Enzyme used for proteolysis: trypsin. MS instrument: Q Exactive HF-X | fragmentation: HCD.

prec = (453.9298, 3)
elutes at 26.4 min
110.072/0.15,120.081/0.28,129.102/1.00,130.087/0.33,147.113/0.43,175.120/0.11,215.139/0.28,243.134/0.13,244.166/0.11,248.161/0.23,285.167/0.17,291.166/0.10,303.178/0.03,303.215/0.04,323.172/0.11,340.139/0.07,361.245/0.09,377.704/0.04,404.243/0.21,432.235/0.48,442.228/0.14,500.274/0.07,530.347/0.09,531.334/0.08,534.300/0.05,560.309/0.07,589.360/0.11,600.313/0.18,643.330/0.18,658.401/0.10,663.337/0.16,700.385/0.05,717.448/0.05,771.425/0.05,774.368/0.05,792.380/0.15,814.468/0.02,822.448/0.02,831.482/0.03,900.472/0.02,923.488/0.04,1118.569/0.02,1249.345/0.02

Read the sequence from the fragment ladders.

Precursor: m/z 453.9298; charge: 3+; neutral mass: 1358.768 Da.

Beginning at water plus a proton (19.018), read the y ions from the C-terminus:
y1 147.113: +128.095 = K
y2 248.161: +101.048 = T
y3 361.245: +113.084 = L/I
y5 589.360: +228.115 = a gap that fits D + L/I, or E + V (order open)
y6 717.448: +128.088 = K
y7 831.482: +114.034 = N
Whole peptide (MH+) minus the last y ion: 528.29 = a gap, not read here

From the N-terminus, the b series, with one proton (1.007) as its origin:
b2 285.167: +284.160 = a gap that fits Q + R (order open)
b3 432.235: +147.068 = F
b5 643.330: +211.095 = a gap that fits N + P (order open)
b6 771.425: +128.095 = K
b7 900.472: +129.047 = E

From b 432.235, y 831.482 and the neutral mass: 97.07 = P
From b 900.472, y 361.245 and the neutral mass: 99.07 = V

Reading, N- to C-terminus: (284.160 Da)FPNKEVLTK (unresolved stretches are given as masses). Read L as L or I.

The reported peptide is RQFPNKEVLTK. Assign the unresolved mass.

The gap of 284.160 is RQ, calculated 284.160.
Peptide mass: 1358.767 Da (calculated).

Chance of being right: 99%
Fragment matches:
ion	m/z
y(1)-H2O	129.102
b(3)	432.235
y(1)	147.113
y(1)-NH3	130.087
imm(F)	120.081
int LT	215.139
y(2)	248.161
a(3)	404.243
b(5)	643.330
b(2)	285.167
b(7)-NH3^2+	442.228
y(5)	589.360
y(3)	361.245
b(8)^2+	500.274
y(6)	717.448
b(6)	771.425
b(6)-NH3^2+	377.704
y(7)	831.482
b(7)	900.472
y(7)-NH3	814.468